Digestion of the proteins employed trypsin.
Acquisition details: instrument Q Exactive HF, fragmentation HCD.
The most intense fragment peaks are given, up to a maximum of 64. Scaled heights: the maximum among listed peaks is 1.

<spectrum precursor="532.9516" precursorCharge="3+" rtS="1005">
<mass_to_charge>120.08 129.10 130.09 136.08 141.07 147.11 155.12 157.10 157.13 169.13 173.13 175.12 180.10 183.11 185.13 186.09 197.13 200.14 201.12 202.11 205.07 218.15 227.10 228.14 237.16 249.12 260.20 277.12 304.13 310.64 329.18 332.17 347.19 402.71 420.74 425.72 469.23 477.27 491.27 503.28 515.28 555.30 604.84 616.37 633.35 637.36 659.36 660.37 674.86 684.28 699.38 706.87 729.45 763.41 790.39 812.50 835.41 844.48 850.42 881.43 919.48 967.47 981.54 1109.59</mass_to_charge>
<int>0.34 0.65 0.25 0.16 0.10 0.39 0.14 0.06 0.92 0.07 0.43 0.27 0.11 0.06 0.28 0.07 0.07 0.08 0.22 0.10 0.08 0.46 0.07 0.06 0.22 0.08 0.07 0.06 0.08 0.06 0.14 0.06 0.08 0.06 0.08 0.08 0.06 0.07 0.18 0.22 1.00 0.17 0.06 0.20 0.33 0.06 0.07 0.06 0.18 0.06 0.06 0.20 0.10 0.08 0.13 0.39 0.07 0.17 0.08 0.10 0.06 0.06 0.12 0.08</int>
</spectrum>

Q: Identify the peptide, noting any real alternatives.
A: ALM(ox)GVGAHDIIGVEAK - 99%

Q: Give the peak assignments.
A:
129.10 y1-18
130.09 y1-17
147.11 y1
157.10 internal GV
157.13 a2
185.13 b2
200.14 y2-18
201.12 y2-17
205.07 internal M(ox)G
218.15 y2
228.14 internal VGA
304.13 internal M(ox)GV
329.18 y3-18
332.17 b3
347.19 y3
491.27 y9^2
503.28 y5
555.30 y11^2
604.84 y12^2
616.37 y6
633.35 y13^2
674.86 y14-64^2
706.87 y14^2
729.45 y7
763.41 y15^2
844.48 y8
981.54 y9
1109.59 y11